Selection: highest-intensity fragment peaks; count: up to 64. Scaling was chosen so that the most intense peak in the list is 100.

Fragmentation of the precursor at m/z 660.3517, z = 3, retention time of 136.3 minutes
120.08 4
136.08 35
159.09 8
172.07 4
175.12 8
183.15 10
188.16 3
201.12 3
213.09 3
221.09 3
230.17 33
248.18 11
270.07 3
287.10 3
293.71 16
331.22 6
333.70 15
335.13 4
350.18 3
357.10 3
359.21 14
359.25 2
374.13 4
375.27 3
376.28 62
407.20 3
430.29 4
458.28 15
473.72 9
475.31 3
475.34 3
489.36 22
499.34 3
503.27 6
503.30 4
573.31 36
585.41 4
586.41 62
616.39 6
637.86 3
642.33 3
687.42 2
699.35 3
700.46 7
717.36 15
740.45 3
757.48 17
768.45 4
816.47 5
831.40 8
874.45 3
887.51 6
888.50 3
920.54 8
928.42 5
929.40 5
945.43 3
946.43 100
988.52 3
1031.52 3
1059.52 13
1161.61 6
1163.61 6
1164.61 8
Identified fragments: 376.28 (y1 +K(+229.16)) | 489.36 (y2 +I) | 586.41 (y3 +P) | 293.71 (y3^2) | 700.46 (y4 +N) | 757.48 (y5 +G) | 920.54 (y6 +Y) | 359.21 (b1 +(+229.16)-E) | 458.28 (b2 +V) | 573.31 (b3 +D) | 717.36 (b5 +SG) | 831.40 (b6 +N) | 946.43 (b7 +D) | 1059.52 (b8 +I) | 359.25 (y1-NH3) | 740.45 (y5-NH3) | 642.33 (b4-H2O) | 699.35 (b5-H2O) | 928.42 (b7-H2O) | 929.40 (b7-NH3) | 331.22 (a1) | 430.29 (a2) | 1031.52 (a8) | 172.07 (internal GN) | 221.09 (internal YG) | 287.10 (internal GND) | 335.13 (internal YGN) | 374.13 (internal DSGN) | 136.08 (imm(Y)) | 230.17 (whole tag)
Best match: (+229.16)-EVDSGNDIYGNPIK(+229.16) (high, 99%)
Monoisotopic mass: 1978.0413 Da; Precursor mass error: -4.1 ppm; Explained intensity: 76%; Observed mass: 1978.033 Da; Order not fixed by the main ion series: S4-G5

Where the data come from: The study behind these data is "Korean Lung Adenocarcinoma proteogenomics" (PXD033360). Organism: Homo sapiens. Sample details: material: lung tissue; clinical group: never-smoker lung adenocarcinoma without EGFR or ALK alteration; extract: tryptic peptides, high-pH reversed-phase fraction, global proteome; fraction: 24. The digestion used trypsin. The measurements used Q Exactive as the mass spectrometer and HCD for fragmentation.